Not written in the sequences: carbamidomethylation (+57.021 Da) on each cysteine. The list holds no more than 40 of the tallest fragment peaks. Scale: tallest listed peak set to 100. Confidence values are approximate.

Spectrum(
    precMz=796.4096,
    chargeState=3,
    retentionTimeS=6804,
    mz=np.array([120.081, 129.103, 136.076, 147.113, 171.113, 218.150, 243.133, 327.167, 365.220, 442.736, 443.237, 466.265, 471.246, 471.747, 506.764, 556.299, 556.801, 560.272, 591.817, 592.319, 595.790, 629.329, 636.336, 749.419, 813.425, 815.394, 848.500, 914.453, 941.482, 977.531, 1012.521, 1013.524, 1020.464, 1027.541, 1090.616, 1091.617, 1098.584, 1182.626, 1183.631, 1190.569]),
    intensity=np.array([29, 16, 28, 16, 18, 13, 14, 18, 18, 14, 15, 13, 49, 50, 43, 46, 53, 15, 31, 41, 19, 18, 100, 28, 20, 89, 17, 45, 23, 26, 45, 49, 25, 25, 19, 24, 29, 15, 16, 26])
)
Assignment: LSNVDTFADGVAVALVGEYTFAK
Posterior probability: 99%
Calculated monoisotopic mass: 2386.2056 Da
Precursor mass error: +0.6 ppm
Explained intensity: 32%
Bond coverage: 11 of 22
From protein: Threonine dehydratase 2 biosynthetic, chloroplastic (TD2, P25306)
Observed mass: 2386.207 Da
Order taken from the database: L1-G10, V11-A12, G17-E18
Fragment matches:
120.081  imm F
129.103  y1-H2O
136.076  imm Y
147.113  y1
218.150  y2
365.220  y3
466.265  y4
629.329  y5
815.394  y7
914.453  y8
1020.464  b10
1027.541  y9
1098.584  y10
1190.569  b12

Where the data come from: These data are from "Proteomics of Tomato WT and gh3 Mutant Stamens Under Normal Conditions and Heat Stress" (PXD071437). Sample origin: Solanum lycopersicum. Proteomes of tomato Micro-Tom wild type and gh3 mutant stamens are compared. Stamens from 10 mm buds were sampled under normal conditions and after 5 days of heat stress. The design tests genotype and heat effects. Recorded for this sample: strain: Micro-Tom; material: stamens from 10 mm floral buds. The proteins had been digested by trypsin. Measured on Q Exactive.